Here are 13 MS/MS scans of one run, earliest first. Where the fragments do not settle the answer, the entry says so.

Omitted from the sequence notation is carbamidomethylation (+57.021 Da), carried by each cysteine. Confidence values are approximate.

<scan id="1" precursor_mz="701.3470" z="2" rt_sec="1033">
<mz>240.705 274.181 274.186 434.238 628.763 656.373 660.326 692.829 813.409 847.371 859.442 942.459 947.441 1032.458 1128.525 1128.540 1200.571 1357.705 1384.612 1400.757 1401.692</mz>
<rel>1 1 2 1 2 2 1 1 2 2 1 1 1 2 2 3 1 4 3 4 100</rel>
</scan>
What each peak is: 274.186 is y2, 692.829 is prec-NH3^2, 813.409 is b7, 847.371 is y7, 942.459 is b8, 1128.525 is b10, 1200.571 is y10-NH3, 1401.692 is prec
Top candidate: LADRVEEEGEVR [very likely]
Bonds covered: 4 of 11
Taxon: Escherichia coli
Neutral mass: 1400.679 Da
Peptide ends: one end was not made by the enzyme

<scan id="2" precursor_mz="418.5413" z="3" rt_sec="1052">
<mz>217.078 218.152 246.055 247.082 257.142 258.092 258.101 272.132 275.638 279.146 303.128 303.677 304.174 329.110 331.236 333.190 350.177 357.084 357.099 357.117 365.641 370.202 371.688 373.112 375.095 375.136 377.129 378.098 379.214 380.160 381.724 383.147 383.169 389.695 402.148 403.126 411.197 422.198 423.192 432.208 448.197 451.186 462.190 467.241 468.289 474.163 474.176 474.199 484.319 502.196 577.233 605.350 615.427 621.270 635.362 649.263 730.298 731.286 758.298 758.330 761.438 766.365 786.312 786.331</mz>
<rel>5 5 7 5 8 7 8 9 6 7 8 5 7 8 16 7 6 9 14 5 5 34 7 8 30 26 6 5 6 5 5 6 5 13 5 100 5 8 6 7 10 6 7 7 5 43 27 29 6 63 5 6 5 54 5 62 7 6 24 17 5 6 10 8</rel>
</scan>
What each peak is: 218.152 is y2, 331.236 is y3, 403.126 is b4, 462.190 is b8^2, 468.289 is y4, 474.199 is a5, 502.196 is b5, 605.350 is y5, 621.270 is a6, 649.263 is b6, 758.330 is a7, 786.331 is b7
Top candidate: M(+15.99)GS(-18.01)EVFHHLAK [toss-up] or M(+15.99)GSE(-18.01)VFHHLAK [long shot]
These differ only in where the modification sits.
Neutral mass: 1252.602 Da

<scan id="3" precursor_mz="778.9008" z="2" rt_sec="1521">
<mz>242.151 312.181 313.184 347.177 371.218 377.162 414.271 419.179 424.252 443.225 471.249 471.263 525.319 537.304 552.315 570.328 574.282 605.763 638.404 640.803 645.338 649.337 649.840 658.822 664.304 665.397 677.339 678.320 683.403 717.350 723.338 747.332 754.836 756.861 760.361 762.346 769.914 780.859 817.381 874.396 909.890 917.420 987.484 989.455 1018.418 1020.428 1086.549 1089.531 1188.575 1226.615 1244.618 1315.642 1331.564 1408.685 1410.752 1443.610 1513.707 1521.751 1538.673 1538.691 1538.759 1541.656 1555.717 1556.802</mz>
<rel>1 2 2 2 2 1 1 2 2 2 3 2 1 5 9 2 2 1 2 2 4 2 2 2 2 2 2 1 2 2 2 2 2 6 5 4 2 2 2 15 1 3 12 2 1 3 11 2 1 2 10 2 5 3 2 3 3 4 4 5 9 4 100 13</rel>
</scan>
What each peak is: 242.151 is b3, 313.184 is b4, 443.225 is y4-NH3, 471.263 is b6, 552.315 is b7-H2O, 570.328 is b7, 645.338 is y6, 649.337 is y13-H2O^2, 649.840 is y13-H2O^2+i, 665.397 is b8-H2O, 683.403 is b8, 760.361 is y7, 769.914 is prec-H2O^2, 874.396 is y8, 987.484 is y9, 1086.549 is y10, 1226.615 is y12-H2O, 1244.618 is y12, 1315.642 is y13, 1410.752 is y14-H2O, 1556.802 is prec
Top candidate: GALAGTVLNDANNQAK [very likely]
Bonds covered: 7 of 15
Taxon: Escherichia coli
Neutral mass: 1555.787 Da
Peptide ends: one end was not made by the enzyme

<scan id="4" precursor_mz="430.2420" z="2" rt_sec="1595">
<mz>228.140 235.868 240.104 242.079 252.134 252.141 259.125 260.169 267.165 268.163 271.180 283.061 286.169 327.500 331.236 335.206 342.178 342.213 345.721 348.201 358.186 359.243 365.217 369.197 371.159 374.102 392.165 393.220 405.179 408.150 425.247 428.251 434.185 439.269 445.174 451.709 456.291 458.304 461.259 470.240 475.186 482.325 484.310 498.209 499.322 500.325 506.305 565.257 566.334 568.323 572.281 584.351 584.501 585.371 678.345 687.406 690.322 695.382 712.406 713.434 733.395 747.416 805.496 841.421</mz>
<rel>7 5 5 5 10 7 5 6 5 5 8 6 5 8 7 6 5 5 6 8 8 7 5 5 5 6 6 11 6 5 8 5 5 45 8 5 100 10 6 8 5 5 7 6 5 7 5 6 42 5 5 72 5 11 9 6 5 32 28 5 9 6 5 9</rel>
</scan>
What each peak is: 342.213 is y3-NH3, 359.243 is y3, 439.269 is y4-NH3, 456.291 is y4, 572.281 is b5, 584.351 is y5, 695.382 is y6-NH3, 712.406 is y6
Top candidate: FQQPALR [near certain]
Bonds covered: 5 of 6
Taxon: Escherichia coli
Neutral mass: 858.469 Da
Peptide ends: one end was not made by the enzyme

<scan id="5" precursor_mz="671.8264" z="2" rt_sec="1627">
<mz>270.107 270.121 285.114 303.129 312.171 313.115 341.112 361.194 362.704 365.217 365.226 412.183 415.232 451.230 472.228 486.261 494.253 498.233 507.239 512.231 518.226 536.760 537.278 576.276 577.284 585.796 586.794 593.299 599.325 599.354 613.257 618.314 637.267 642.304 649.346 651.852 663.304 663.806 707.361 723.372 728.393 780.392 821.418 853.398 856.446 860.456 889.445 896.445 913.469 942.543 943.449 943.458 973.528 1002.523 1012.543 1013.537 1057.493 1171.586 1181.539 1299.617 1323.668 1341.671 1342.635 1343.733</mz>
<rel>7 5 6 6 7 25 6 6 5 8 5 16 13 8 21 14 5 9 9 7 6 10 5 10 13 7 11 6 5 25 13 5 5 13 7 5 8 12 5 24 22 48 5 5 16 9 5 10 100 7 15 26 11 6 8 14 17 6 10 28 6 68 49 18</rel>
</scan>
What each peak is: 303.129 is a3, 313.115 is b3-H2O, 412.183 is b4-H2O, 415.232 is y4, 486.261 is y5, 599.354 is y6, 728.393 is y7, 856.446 is y8, 896.445 is y9-NH3, 913.469 is y9, 1012.543 is y10
Top candidate: (+43.01)-GETVGQELAGNPK [likely]
Neutral mass: 1341.638 Da

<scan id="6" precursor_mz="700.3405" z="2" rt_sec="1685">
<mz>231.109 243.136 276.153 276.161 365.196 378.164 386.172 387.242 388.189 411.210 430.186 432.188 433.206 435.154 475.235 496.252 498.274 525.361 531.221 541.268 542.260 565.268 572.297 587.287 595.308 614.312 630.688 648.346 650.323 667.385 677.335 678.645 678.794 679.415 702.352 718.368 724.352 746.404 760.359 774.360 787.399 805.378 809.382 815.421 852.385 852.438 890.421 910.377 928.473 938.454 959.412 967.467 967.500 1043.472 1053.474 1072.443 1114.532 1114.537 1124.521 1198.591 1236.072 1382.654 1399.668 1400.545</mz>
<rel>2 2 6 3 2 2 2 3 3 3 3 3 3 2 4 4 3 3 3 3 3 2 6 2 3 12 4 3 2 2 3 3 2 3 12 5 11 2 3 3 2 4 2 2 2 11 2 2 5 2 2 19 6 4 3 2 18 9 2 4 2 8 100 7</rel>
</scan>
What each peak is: 276.153 is y2, 378.164 is int(ETF), 433.206 is b4, 475.235 is y8-H2O^2, 595.308 is y5, 614.312 is y10^2, 724.352 is y6, 805.378 is b7, 852.438 is y7, 967.467 is y8, 1053.474 is b9, 1114.537 is y9, 1124.521 is b10, 1399.668 is prec
Top candidate: GDLFDKETFAEK [near certain]
Bonds covered: 8 of 11
Taxon: Escherichia coli
Neutral mass: 1398.666 Da
Peptide ends: one end was not made by the enzyme

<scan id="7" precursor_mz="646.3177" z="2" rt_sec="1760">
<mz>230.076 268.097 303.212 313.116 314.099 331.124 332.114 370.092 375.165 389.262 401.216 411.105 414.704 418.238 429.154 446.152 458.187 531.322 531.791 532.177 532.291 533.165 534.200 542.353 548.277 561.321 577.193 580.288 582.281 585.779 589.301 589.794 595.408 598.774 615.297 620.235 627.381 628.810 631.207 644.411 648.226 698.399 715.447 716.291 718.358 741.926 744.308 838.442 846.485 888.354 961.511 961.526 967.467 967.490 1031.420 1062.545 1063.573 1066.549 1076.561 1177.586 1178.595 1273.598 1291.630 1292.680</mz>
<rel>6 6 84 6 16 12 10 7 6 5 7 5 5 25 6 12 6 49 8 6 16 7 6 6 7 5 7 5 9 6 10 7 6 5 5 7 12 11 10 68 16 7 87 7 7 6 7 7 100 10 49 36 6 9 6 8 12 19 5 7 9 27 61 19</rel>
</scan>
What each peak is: 230.076 is b2, 303.212 is y2, 313.116 is b3-H2O, 314.099 is b3-NH3, 331.124 is b3, 401.216 is y3-NH3, 418.238 is y3, 446.152 is b4, 531.322 is y4, 531.791 is y9^2, 577.193 is b5, 580.288 is y10-H2O^2, 589.301 is y10^2, 620.235 is a6, 627.381 is y5-NH3, 631.207 is b6-NH3, 644.411 is y5, 648.226 is b6, 715.447 is y6, 846.485 is y7, 961.511 is y8, 1062.545 is y9, 1177.586 is y10, 1178.595 is y10+i, 1291.630 is prec
Top candidate: NDTDMAIIDKR [near certain]
Bonds covered: 9 of 10
Taxon: Escherichia coli
Neutral mass: 1290.621 Da
Peptide ends: one end was not made by the enzyme

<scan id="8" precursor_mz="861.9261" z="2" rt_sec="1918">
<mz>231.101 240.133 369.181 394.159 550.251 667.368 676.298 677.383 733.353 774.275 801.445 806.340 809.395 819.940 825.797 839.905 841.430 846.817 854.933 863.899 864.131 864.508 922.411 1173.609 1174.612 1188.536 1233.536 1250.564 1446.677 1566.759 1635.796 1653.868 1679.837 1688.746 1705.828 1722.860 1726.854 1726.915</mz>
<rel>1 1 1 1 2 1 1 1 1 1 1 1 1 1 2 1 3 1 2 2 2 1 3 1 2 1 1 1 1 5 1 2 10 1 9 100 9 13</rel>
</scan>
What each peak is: 240.133 is b2-H2O, 550.251 is b4, 733.353 is y13^2, 801.445 is y8, 922.411 is b7, 1173.609 is y11, 1174.612 is y11+i, 1566.759 is y14, 1722.860 is prec
Top candidate: (+43.01)-ITEYEKDANGELVAK [toss-up]
Neutral mass: 1721.838 Da

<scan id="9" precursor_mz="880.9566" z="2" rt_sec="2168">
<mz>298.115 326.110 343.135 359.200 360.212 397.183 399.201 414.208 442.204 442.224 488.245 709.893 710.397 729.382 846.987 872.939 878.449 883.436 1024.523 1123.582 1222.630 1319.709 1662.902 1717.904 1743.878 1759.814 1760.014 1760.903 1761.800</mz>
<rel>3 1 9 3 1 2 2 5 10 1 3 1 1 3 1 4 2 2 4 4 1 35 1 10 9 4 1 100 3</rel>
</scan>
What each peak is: 326.110 is b3-NH3, 343.135 is b3, 359.200 is y3, 414.208 is a4, 442.204 is b4, 488.245 is y4, 709.893 is y12^2, 710.397 is y12^2+i, 1024.523 is y8, 1123.582 is y9, 1319.709 is y11, 1760.903 is prec
Top candidate: (+43.01)-GQNVPVVFFNKEPSR [long shot]
Neutral mass: 1759.899 Da

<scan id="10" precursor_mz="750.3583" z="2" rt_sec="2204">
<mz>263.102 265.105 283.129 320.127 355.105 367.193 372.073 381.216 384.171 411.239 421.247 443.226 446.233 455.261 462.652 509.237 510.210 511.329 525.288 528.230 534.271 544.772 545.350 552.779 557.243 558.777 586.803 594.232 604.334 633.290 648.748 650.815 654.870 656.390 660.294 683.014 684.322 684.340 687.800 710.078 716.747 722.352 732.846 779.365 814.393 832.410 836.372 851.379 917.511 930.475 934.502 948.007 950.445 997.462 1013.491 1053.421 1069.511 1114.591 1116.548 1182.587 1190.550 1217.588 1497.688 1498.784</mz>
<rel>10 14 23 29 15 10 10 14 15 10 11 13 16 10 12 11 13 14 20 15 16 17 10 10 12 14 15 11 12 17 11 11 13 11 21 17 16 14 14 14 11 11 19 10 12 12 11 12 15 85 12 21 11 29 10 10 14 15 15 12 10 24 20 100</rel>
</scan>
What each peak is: 283.129 is y2, 384.171 is y3, 558.777 is b10^2, 650.815 is b12-H2O^2, 684.340 is b7, 930.475 is b9, 1013.491 is y9-H2O, 1116.548 is b10, 1217.588 is b11
Top candidate: KQDPSGAFVWTTY [toss-up]
Neutral mass: 1498.702 Da

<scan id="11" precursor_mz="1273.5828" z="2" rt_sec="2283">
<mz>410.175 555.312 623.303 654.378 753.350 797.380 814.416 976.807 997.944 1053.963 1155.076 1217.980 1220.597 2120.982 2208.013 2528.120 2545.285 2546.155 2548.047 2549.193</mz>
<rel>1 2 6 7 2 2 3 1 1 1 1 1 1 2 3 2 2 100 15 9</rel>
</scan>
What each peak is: 555.312 is b5, 623.303 is y6, 654.378 is b6, 797.380 is b7-NH3, 814.416 is b7, 2546.155 is prec
Top candidate: IDNVLVCPNSNCISHAEPVSSSF [toss-up]
Neutral mass: 2545.151 Da

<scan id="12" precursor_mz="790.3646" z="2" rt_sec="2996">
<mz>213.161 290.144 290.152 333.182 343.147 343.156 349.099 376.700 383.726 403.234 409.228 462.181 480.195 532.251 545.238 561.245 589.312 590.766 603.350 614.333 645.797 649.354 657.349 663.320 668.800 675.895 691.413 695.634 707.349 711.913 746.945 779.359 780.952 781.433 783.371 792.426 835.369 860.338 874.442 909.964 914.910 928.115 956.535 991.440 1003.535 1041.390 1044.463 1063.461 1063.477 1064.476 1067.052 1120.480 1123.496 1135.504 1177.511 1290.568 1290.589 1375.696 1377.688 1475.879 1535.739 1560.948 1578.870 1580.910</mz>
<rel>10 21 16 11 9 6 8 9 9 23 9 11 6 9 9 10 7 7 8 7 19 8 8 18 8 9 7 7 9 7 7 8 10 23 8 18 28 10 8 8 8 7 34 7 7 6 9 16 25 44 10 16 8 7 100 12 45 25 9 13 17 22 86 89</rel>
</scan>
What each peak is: 290.152 is b2, 333.182 is y3, 403.234 is b3, 614.333 is b6, 645.797 is y13^2, 663.320 is y6, 835.369 is y8, 1063.461 is y10, 1120.480 is y11, 1177.511 is y12, 1290.589 is y13
Top candidate: (+43.01)-FVIGGPMGDCGLTGR [very likely]
Bonds covered: 8 of 14
Taxon: Escherichia coli
Neutral mass: 1578.715 Da

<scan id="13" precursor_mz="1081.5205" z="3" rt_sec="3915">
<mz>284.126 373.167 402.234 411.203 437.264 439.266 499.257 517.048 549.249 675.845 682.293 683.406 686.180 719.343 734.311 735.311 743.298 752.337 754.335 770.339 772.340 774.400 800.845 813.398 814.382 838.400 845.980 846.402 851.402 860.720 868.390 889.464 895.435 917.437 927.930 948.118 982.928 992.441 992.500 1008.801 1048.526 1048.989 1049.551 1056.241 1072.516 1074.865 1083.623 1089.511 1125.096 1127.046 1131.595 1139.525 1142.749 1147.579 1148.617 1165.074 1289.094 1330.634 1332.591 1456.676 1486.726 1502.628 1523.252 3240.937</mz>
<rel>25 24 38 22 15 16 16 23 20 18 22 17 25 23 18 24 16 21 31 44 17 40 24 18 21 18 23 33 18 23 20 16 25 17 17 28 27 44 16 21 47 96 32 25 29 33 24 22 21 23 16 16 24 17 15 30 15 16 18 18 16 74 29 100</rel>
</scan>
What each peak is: 402.234 is y4, 752.337 is b7-H2O, 770.339 is b7, 1048.526 is y10, 1147.579 is y11
Top candidate: FATEASYPPFESIDANNQIVGFDVDLAQAL [toss-up]
Neutral mass: 3241.540 Da

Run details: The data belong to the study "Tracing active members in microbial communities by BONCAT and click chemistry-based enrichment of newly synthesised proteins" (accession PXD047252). Species in the dataset: Saccharomyces cerevisiae and Escherichia coli str. K-12 substr. W3110. Digestion was done with trypsin. Which instrument? Bruker Daltonics timsTOF series.